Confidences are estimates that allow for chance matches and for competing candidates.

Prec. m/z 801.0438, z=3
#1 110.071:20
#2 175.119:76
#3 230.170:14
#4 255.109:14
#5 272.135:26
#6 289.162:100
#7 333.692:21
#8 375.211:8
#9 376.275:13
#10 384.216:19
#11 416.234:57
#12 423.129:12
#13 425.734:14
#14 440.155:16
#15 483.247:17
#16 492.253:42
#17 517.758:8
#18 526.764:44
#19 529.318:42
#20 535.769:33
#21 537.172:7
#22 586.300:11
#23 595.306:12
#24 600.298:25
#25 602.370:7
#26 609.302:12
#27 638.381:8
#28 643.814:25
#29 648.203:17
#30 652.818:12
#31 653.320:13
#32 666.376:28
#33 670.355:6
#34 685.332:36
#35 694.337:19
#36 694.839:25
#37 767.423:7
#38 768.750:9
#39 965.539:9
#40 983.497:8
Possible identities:
#1 [TMT6plex]-ADIHTTDSFSTLTVENC[Trioxidation]NR (confidence 0.90)
Molecular formula: C95[13C]4H158N27[15N]O39S
Calculated monoisotopic mass: 2400.1066 Da
Precursor error: +1.2 ppm
Backbone bonds with an ion: 11 of 18
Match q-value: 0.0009
Source protein: Titin (Ttn, A2ASS6)
Organism: Mus musculus
Neutral mass: 2400.110 Da
Residues whose order the peaks leave open: A1-D2, T6-D7, T11-N16
Identified fragments: 110.071: imm. H | 175.119: y1 | 230.170: intact tag | 272.135: y2-NH3 | 289.162: y2 | 333.692: b4++ | 375.211: b5-H2O++ | 384.216: b5++ | 416.234: b2 | 423.129: y3-NH3 | 425.734: b6-H2O++ | 440.155: y3 | 483.247: b7-H2O++ | 492.253: b7++ | 526.764: b8-H2O++ | 529.318: b3 | 535.769: b8++ | 537.172: y4-NH3 | 600.298: b9-H2O++ | 609.302: b9++ | 638.381: a4 | 643.814: b10-H2O++ | 652.818: b10++ | 653.320: b10++ M+1 | 666.376: b4 | 694.337: b11-H2O++ | 694.839: b11-H2O++ M+1 | 767.423: b5 | 983.497: b7

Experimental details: The sample under study is from Mus musculus. The sample: strain: C57BL/6J; material: quadriceps muscle; extract: TiO2 phosphopeptide enrichment (acetyl-lysine flow-through); sex: male; mixed groups: young, aged, aged + Corylin, pooled reference. The protease used was trypsin. Acquisition instrument: Orbitrap Fusion Lumos.